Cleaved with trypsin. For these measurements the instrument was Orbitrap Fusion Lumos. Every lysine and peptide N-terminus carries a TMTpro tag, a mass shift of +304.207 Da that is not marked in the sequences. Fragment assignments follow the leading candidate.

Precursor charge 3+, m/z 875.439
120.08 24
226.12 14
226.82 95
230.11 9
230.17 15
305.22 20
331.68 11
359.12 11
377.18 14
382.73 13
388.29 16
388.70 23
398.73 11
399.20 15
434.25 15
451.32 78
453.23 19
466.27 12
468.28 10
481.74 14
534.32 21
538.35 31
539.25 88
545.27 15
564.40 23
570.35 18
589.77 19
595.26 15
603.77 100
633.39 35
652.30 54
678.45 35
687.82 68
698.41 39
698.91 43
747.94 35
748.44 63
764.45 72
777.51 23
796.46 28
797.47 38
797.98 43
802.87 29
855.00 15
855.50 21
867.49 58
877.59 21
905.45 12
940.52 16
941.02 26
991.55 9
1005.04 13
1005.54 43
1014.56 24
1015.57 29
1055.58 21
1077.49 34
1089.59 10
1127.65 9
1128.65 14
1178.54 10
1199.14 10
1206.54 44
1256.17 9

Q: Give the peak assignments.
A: 451.32 = y1+ +K, 538.35 = y2+ +S, 764.45 = y4+ +PE, 382.73 = y4++, 534.32 = b2+ +QT, 633.39 = b3+ +V, 796.46 = b4+ +Y, 867.49 = b5+ +A, 1014.56 = b6+ +F, 1127.65 = b7+ +L, 359.12 = int. GDGE, 120.08 = imm F, 305.22 = intact tag, 1015.57 = b6+ isotope

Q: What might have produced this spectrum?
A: QTVYAFLGDGEMDEPESK
Assignment confidence: 0.99

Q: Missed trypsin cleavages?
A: None were missed.